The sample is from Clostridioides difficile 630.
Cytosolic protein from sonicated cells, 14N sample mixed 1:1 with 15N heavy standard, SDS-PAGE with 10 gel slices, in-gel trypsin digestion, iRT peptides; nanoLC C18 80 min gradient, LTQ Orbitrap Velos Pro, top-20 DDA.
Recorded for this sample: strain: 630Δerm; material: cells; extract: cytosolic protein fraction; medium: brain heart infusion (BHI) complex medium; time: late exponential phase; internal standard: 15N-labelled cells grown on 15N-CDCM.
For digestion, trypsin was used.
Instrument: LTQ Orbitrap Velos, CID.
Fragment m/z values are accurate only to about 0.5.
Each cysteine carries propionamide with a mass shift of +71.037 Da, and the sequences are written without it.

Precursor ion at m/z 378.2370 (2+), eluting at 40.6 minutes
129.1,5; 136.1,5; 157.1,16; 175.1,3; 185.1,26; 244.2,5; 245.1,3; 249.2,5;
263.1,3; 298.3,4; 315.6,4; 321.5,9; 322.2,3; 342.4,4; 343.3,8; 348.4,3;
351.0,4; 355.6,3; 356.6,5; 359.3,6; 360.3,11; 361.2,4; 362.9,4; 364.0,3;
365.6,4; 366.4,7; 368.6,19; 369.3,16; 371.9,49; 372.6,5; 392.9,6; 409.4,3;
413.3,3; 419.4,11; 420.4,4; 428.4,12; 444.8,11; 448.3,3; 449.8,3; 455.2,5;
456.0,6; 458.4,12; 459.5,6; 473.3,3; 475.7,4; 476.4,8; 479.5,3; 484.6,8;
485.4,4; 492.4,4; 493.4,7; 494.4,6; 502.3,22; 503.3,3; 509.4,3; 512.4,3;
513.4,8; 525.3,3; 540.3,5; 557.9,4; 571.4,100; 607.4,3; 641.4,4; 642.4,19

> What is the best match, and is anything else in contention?
LALDVPK
Match probability: 99%
Alternatives: none in contention

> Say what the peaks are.
* 571.4 = y5
* 185.1 = b2
* 642.4 = y6
* 369.3 = prec-H2O^2+
* 157.1 = a2
* 458.4 = y4
* 343.3 = y3
* 244.2 = y2
* 129.1 = y1-H2O
* 298.3 = b3
* 413.3 = b4
* 512.4 = b5

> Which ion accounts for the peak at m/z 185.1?
m/z 185.1 is assigned as b2, that is, the first 2 residues (LA), charge 1+.

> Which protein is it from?
Formate acetyltransferase (Pyruvate formate-lyase) (pflD, Q18AX8), residues 597 to 603.

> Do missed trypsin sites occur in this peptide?
None present.

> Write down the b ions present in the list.
b2, b3, b4 and b5.